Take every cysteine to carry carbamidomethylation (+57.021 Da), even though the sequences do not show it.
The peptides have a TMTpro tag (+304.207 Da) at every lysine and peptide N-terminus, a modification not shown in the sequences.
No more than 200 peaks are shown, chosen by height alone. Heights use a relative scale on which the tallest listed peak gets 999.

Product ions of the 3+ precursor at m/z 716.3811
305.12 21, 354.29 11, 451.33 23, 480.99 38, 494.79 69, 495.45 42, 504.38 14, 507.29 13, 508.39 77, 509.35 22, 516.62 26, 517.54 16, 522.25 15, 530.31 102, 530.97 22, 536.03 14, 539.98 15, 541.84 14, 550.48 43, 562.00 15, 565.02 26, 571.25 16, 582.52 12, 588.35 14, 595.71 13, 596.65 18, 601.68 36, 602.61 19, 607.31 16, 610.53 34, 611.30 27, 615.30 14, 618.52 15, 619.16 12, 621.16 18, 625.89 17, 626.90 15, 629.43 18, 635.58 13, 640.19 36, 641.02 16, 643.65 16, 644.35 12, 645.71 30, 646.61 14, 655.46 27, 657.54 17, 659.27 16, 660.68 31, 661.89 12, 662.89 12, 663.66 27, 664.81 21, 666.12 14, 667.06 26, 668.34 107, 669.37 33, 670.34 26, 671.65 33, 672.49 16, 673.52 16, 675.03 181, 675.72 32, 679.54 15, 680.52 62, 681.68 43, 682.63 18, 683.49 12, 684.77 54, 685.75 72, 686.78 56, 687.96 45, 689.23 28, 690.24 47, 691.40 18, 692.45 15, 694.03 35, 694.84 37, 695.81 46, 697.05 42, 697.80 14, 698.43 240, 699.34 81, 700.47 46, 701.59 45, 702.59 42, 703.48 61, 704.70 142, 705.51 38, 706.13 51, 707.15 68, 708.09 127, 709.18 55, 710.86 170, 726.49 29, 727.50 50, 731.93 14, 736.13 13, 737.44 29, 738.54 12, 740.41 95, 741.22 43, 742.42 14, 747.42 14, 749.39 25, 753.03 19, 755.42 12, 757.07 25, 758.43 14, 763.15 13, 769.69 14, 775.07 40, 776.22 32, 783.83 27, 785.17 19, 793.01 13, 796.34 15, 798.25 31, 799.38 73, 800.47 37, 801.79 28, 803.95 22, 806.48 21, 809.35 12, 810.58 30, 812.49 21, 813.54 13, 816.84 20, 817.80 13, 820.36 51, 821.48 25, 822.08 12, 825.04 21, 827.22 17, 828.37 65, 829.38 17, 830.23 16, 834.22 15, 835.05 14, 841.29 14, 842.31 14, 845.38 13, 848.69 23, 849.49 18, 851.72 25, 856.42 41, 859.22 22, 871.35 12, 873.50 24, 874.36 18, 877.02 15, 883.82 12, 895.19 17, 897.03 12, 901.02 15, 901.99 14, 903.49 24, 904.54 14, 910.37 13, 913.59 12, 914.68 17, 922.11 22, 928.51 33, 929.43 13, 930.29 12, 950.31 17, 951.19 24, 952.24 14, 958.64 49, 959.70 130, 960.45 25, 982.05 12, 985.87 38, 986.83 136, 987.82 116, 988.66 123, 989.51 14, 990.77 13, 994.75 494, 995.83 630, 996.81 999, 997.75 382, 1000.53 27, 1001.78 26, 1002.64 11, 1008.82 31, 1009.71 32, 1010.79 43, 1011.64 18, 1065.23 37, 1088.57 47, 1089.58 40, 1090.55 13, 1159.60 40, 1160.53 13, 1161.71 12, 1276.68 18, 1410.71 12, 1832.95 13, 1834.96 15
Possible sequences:
1. KNHACEMCGK, probability 99%
PTMs: only the fixed ones
Formula: C71[13C]21H154N20[15N]6O25S3
Calculated monoisotopic mass: 2146.1267 Da
Explained intensity: 14%
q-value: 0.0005
Precursor neutral mass: 2146.121 Da
Annotated peaks: 451.33 is y1, 508.39 is y2, 509.35 is y2 M+1, 530.31 is b4 2+, 610.53 is b5 2+, 668.34 is y3, 669.37 is y3 M+1, 675.03 is b6 2+, 737.44 is b1, 738.54 is b1 M+1, 740.41 is b7 2+, 799.38 is y4, 800.47 is y4 M+1, 820.36 is b8 2+, 928.51 is y5, 929.43 is y5 M+1, 988.66 is b3, 989.51 is b3 M+1, 1088.57 is y6, 1089.58 is y6 M+1, 1159.60 is y7, 1160.53 is y7 M+1

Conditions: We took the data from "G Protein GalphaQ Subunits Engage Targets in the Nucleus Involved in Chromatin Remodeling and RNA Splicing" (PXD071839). The sample was prepared from Homo sapiens. Recorded for this sample: strain: HEK293A; material: cells; extract: streptavidin pulldown of biotinylated proteins; multiplexed conditions: Galphaq(Q209L)-TurboID, Galphaq(wild type)-TurboID, TurboID-CaaX control. Protease for the digest: trypsin. Spectra were acquired by CID fragmentation; the instrument was Orbitrap Fusion. Fragment tolerance: 0.5 m/z.